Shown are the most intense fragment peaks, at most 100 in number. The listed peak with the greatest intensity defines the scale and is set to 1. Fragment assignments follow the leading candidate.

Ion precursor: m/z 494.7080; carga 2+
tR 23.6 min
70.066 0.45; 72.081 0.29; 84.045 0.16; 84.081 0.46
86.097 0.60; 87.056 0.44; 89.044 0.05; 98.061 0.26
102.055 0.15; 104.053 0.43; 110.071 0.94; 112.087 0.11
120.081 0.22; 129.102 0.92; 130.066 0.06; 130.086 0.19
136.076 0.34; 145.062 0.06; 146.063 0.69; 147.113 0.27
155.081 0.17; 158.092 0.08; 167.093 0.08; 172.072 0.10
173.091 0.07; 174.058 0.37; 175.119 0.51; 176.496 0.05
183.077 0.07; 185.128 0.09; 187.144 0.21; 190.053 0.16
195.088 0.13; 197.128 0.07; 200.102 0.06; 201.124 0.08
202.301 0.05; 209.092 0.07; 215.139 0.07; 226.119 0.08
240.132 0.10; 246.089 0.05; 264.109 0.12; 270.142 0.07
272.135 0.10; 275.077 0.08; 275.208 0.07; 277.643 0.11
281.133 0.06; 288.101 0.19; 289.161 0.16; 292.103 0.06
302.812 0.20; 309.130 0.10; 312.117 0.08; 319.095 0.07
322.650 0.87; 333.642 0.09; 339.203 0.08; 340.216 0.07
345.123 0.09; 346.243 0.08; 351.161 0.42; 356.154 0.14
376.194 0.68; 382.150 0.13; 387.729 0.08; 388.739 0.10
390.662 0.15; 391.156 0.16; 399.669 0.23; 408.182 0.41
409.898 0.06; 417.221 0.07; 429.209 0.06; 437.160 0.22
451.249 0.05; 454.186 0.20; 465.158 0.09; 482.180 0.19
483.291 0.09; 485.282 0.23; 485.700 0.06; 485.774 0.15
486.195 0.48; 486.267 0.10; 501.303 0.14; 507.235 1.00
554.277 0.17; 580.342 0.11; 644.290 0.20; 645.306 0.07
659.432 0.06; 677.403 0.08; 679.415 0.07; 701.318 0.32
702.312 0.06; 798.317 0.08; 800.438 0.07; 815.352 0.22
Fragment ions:
87.056: imm N
104.053: imm M
110.071: imm H
112.087: imm R-NH3
146.063: a1
158.092: y1-NH3
167.093: int(GH-CO)
172.072: int(NG)
174.058: b1
175.119: y1
195.088: int(GH)
272.135: y2-NH3
288.101: b2
289.161: y2
309.130: int(NGH)
322.650: y5^2
345.123: b3
351.161: y6^2
376.194: y3
399.669: y7-NH3^2
408.182: y7^2
454.186: a4
465.158: b4-NH3
482.180: b4
485.700: precursor-H2O^2
486.195: precursor-NH3^2
507.235: y4
644.290: y5
701.318: y6
815.352: y7
Putative peptide: [+42.0106]-MNGHMSNR
ID confidence: 0.99
Theoretical neutral mass: 987.4015 Da
Explained intensity: 50%
Backbone bonds with an ion: 7 of 7
Order taken from the database: none

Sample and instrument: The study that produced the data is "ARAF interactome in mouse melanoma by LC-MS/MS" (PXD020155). The analysed material came from Mus musculus. Sample details: strain: NRAS-mutated mouse melanoma cells; material: cultured melanoma cells; medium: HAM F-12 with 10% fetal bovine serum; extract: anti-ARAF immunoprecipitation, on-bead tryptic digest. The proteins were cleaved with trypsin. These are HCD spectra acquired on Q Exactive HF-X.